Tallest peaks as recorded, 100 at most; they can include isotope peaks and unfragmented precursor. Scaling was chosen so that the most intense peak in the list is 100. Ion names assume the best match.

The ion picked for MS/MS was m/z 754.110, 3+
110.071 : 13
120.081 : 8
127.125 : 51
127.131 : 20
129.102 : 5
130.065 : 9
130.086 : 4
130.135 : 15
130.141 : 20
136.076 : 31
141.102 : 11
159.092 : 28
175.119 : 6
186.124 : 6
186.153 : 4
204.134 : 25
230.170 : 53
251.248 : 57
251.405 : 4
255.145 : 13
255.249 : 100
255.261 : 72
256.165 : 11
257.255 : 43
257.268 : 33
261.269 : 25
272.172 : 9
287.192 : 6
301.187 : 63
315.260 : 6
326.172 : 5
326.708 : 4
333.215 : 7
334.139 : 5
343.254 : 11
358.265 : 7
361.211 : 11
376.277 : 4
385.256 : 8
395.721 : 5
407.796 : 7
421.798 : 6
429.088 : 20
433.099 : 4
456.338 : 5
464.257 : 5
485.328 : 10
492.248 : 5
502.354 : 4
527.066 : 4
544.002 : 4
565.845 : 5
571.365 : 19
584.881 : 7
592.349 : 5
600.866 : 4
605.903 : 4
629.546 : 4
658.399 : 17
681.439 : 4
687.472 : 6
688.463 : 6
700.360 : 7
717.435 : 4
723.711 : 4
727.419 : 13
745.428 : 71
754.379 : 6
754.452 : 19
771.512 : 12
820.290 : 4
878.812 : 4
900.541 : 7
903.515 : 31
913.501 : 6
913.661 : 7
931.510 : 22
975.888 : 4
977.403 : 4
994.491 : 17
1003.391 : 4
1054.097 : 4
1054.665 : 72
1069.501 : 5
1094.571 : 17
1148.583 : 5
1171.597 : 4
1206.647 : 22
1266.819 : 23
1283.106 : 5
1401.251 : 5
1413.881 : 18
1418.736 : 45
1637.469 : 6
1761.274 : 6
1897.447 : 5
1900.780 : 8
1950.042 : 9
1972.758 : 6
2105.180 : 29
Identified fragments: 175.12 = y1 +R, 272.17 = y2 +P, 385.26 = y3 +L, 700.36 = y6 +GEE, 994.49 = y8 +FF, 1206.65 = y10 +IV, 1418.74 = y12 +PD, 287.19 = b1 +[TMT6plex]-G, 485.33 = b3 +VV, 421.80 = b4²⁺ +K[TMT6plex], 1054.67 = b6 +PD, 1266.82 = b8 +IV, 1413.88 = b9 +F, 255.15 = y2-NH3, 358.27 = a2, 120.08 = immonium F, 230.17 = cleaved tag, 127.13 = reporter ion, 127.13 = reporter ion, 130.14 = reporter ion, 130.14 = reporter ion
Call: [TMT6plex]-GVVK[TMT6plex]PDIVFFGEELPR - confident, 99%
PTMs: a TMT 6/10/11-plex tag on the N-terminus and a TMT 6/10/11-plex tag on K4
Matched intensity: 29%
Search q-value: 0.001
Order taken from the database: P5-D6, I7-V8, G11-E13

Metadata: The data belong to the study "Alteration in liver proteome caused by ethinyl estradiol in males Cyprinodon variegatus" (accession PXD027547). Organism: Cyprinodon variegatus. Sample conditions: run type: fraction series; material: liver; sex: male; TMT mix: 5 ethinyl estradiol 100 ng/L pools and 5 solvent control (DMSO) pools; time: 7 days exposure. The proteins were cleaved with trypsin. Measurements were performed with LTQ Orbitrap Elite as the instrument.